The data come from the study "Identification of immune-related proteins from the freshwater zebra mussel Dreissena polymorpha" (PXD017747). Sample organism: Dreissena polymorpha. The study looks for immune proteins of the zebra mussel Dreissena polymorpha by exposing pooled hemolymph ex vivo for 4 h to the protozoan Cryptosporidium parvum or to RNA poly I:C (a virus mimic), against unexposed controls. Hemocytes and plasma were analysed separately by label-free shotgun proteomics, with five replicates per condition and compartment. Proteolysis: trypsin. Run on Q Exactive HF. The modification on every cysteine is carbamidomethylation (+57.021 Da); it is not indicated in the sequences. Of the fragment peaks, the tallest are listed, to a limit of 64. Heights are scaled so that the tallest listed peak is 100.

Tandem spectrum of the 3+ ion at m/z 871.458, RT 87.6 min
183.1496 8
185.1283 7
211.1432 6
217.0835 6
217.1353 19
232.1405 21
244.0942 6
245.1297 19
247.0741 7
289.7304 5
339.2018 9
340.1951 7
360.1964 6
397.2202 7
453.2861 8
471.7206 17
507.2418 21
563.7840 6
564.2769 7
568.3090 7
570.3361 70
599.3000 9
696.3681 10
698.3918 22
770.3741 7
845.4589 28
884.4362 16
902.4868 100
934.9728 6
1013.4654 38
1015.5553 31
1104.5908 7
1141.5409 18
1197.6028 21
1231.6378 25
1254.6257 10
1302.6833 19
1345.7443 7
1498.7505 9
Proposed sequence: AIPK(carb)ALDQMDALASEIGFQPLQGR
Assignment confidence: 85%
Molecular formula: C114H186N32O36S
Theoretical neutral mass: 2611.3428 Da
Explained intensity: 70%
Source protein: CYTH domain-containing protein (DPMN_175739, A0A9D4E7V0)
Protein positions: 635-658
Measured neutral mass: 2611.352 Da
Order taken from the database: A1-I2, P3-K4, A5-D10, S14-E15, P20-L21, G23-R24
Matched peaks:
183.1496 8 IP-CO internal
185.1283 7 b2
211.1432 6 IP internal
217.0835 6 SE internal
217.1353 19 none
232.1405 21 y2
244.0942 6 DQ internal
245.1297 19 none
247.0741 7 MD internal
289.7304 5 none
339.2018 9 QPL internal
340.1951 7 PK(carb)A internal
360.1964 6 y3
397.2202 7 none
453.2861 8 b4
471.7206 17 none
507.2418 21 none
563.7840 6 b10++
564.2769 7 none
568.3090 7 PK(carb)ALD internal
570.3361 70 y5
599.3000 9 b11++
696.3681 10 PK(carb)ALDQ internal
698.3918 22 y6
770.3741 7 none
845.4589 28 y7
884.4362 16 b17++
902.4868 100 y8
934.9728 6 none
1013.4654 38 none
1015.5553 31 y9
1104.5908 7 none
1141.5409 18 none
1197.6028 21 b11
1231.6378 25 y11
1254.6257 10 none
1302.6833 19 y12
1345.7443 7 none
1498.7505 9 none